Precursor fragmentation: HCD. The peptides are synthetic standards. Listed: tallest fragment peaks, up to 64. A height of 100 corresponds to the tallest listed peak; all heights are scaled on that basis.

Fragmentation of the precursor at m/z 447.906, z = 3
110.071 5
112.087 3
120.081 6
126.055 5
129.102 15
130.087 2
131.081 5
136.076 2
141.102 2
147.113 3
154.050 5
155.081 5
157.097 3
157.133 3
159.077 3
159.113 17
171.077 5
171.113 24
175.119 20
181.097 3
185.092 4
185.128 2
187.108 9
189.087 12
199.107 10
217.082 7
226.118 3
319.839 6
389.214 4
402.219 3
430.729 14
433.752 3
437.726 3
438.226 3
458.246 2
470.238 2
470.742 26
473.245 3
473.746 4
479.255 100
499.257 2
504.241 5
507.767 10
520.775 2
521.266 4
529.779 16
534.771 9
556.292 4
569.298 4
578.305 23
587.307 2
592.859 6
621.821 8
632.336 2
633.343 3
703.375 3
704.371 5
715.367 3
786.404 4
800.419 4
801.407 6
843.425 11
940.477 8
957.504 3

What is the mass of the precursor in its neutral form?
From (m/z − 1.00728) × 3 we get 1340.696 Da.

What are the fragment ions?
y1 = 175.119 | y6^2+ = 402.219 | y7^2+ = 430.729 | y8 = 957.504 | y8^2+ = 479.255 | y9^2+ = 529.779 | y10^2+ = 578.305 | y11^2+ = 621.821 | b2 = 187.108 | y4-17 = 587.307 | y5-17 = 715.367 | y6-17 = 786.404 | y7-17 = 843.425 | y8-17 = 940.477 | y8-17^2+ = 470.742 | y9-18^2+ = 520.775 | y10-18^2+ = 569.298 | b6-18 = 521.266 | a2 = 159.113 | internal-PG = 155.081 | internal-SP-28 = 157.097 | internal-PT-28 = 171.113 | internal-PT-18 = 181.097 | internal-SP = 185.092 | internal-PT = 199.107 | internal-PGA = 226.118 | immonium R-17 = 112.087

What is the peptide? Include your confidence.
VSPTPGAQRLC(cam)R (99%)

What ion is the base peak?
m/z 479.255 is due to y8^2+, that is, the last 8 residues (PGAQRLCR), charge 2+.